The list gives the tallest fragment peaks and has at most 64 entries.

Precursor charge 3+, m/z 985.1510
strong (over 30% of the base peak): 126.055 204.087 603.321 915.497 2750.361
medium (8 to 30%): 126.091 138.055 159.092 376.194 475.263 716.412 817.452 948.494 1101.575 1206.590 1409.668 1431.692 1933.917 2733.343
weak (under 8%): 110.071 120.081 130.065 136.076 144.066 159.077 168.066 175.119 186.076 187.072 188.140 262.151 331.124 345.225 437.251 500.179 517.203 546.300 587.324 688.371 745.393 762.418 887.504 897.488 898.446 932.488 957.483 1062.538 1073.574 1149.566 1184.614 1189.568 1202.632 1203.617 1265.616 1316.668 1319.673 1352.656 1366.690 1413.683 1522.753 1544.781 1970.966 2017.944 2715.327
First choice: unassigned

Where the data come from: The sample originates from Homo sapiens. Sample conditions: strain: HEK293T; material: cell lysate pulldown; extract: neutravidin affinity pulldown. The peptides come from proteins digested with trypsin. Acquired on Orbitrap Exploris 480. Where isotope peaks gave a fragment's charge, it was converted to its singly charged m/z.